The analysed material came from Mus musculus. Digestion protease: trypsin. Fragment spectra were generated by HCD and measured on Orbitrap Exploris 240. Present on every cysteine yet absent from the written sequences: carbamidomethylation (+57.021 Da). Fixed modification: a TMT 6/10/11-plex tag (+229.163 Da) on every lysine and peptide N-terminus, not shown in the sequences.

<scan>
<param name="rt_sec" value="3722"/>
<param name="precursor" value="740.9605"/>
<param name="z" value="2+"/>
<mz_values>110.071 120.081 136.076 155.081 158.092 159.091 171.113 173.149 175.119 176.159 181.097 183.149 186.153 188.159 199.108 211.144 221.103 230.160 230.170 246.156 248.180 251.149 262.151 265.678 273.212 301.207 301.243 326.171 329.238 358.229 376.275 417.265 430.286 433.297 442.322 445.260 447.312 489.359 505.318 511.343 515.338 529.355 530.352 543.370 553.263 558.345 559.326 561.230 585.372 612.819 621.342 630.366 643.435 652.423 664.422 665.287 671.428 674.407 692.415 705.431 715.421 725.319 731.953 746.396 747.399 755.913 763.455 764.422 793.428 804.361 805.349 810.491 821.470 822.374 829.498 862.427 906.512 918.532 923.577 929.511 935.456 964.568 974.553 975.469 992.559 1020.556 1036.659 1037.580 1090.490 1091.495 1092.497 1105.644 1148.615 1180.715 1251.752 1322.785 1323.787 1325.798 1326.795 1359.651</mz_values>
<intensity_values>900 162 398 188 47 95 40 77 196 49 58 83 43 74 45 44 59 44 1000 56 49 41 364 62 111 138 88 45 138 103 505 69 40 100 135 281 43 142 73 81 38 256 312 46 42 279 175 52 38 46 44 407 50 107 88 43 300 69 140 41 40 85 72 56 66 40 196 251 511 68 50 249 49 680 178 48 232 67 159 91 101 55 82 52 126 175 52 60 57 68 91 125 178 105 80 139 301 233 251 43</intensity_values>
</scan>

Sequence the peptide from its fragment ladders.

Precursor at m/z 740.9605 and 2+, hence neutral mass 1479.906 Da.

y series read C-terminus first; origin at water plus a proton (19.018):
y1 376.275: +357.257 = K(+229.16)
y2 489.359: +113.084 = L/I
y3 652.423: +163.064 = Y
y5 810.491: +158.068 = possibly A + S, or G + T (order not shown)
y6 923.577: +113.086 = L/I
y7 1036.659: +113.082 = L/I
y9 1180.715: +144.056 = possibly G + S (order not shown)
Subtract the last y ion from the whole peptide (MH+): 300.20 = A with the terminal +229.16

b ladder from the N-terminus, baseline proton = 1.007:
b1 301.207: +300.200 = A with the terminal +229.16
b2 358.229: +57.022 = G
b3 445.260: +87.031 = S
b4 558.345: +113.085 = L/I
b5 671.428: +113.083 = L/I
b7 829.498: +158.070 = possibly A + S, or G + T (order not shown)
b8 992.559: +163.061 = Y
b9 1105.644: +113.085 = L/I
Last b ion to MH+ minus water: 357.26 = K(+229.16)

Partial sequence: AGSLL<158.070>YLK. Read L as L or I.

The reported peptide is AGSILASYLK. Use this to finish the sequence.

AS accounts for the 158.070 gap (calc. 158.069).
The whole peptide comes to 1479.907 Da, against 1479.906 measured.

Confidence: firm, 99%
Assigned peaks:
m/z 230.170: cleaved tag
m/z 376.275: y1
m/z 136.076: Imm-Y
m/z 530.352: a4
m/z 671.428: b5
m/z 445.260: b3
m/z 558.345: b4
m/z 810.491: y5
m/z 829.498: b7
m/z 923.577: y6
m/z 489.359: y2
m/z 301.207: b1
m/z 992.559: b8
m/z 1105.644: b9
m/z 273.212: a1
m/z 652.423: y3
m/z 1180.715: y9
m/z 358.229: b2
m/z 974.553: b8-H2O
m/z 731.953: precursor-H2O(2+)
m/z 417.265: a3
m/z 964.568: a8
m/z 1036.659: y7
m/z 643.435: a5
Probably mixed in: SLEAYLNQHLPGFGSDSR, 3+, precursor 740.71. Ions: y1 175.119, y2 262.151, b2 430.286, b3 559.326, b4 630.366, y7 725.319, b5 793.428, y8 822.374, b6 906.512, y9 935.456, b7 1020.556, b8 1148.615